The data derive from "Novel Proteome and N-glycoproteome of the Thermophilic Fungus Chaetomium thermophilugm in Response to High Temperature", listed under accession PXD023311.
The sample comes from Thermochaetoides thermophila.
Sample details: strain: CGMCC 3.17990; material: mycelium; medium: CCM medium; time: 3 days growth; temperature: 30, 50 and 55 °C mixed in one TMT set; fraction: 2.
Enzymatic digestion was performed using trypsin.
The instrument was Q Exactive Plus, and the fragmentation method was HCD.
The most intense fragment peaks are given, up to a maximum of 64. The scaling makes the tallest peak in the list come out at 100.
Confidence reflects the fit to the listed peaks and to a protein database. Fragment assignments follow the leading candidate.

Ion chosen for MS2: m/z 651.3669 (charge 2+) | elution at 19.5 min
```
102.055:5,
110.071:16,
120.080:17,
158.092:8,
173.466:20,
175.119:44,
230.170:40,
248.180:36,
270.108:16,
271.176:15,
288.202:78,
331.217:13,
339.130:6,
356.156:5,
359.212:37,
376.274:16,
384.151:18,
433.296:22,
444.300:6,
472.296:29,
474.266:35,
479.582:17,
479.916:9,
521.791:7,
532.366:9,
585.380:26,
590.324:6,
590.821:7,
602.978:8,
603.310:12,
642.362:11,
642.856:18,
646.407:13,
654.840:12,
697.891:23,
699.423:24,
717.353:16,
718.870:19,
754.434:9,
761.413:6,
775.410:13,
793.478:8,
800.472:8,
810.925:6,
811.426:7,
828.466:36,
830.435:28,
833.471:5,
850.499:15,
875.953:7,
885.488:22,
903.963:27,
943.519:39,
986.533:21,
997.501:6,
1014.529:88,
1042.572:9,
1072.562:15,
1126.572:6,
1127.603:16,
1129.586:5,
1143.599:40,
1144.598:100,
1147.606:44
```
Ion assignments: y1 +R (175.119); y2 +L (288.202); y4 +GE (474.266); y5 +E (603.310); y6 +N (717.353); y7 +L (830.435); y8 +I (943.519); b1 +(+229.16)-E (359.212); b2 +I (472.296); b3 +L (585.380); b4 +N (699.423); b5 +E (828.466); b6 +G (885.488); b7 +E (1014.529); b8 +L (1127.603); y1-NH3 (158.092); y2-NH3 (271.176); b7-NH3 (997.501); a1 (331.217); a2 (444.300); a5 (800.472); a7 (986.533); p-H2O^2 (642.362); p-NH3^2 (642.856); imm(E) (102.055); whole tag (230.170)
Top candidate: (+229.16)-EILNEGELR - very high, 99%
Theoretical neutral mass: 1300.7190 Da | Matched intensity: 52% | Cleavages seen: 8 of 8 | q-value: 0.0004 | Stretches of unproven order: none